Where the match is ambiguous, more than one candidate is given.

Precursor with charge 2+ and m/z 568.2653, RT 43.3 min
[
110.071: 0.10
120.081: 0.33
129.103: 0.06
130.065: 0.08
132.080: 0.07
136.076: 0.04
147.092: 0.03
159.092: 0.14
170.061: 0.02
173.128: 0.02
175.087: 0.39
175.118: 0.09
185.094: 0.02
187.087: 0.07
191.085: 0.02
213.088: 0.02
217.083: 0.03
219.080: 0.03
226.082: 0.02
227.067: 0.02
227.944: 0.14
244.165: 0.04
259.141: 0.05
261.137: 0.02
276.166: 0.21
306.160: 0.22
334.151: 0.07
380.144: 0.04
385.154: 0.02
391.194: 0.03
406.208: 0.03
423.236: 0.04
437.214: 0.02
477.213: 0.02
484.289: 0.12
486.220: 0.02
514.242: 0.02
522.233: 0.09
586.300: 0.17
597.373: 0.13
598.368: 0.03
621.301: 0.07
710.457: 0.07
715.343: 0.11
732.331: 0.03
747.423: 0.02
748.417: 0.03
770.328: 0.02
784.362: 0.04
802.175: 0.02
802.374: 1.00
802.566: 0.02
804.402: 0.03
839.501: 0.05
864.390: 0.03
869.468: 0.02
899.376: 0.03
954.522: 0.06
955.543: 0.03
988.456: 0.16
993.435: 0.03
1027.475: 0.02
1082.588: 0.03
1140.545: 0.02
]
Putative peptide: FWSEYFTR, 0.99
Mass error: +2.3 ppm
Matched intensity: 55%
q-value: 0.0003
Protein: Arylacetamide deacetylase (LOC101706048, G5C109)
Protein positions: 249-256
Protein's organism: Heterocephalus glaber
Observed mass: 1134.516 Da
Peak annotations: immonium F = 120.081; immonium Y = 136.076; immonium W = 159.092; y1 = 175.118; internal SE = 217.083; y2-NH3 = 259.141; y2 = 276.166; a2 = 306.160; b2 = 334.151; internal SEY = 380.144; y3-NH3 = 406.208; y3 = 423.236; y7-NH3++ = 486.220; y4 = 586.300; y5 = 715.343; y6-H2O = 784.362; y6 = 802.374; y7 = 988.456

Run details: Species in the dataset: Mus musculus and Heterocephalus glaber. Digested with trypsin. MS/MS on Orbitrap Exploris 480, fragmentation by HCD.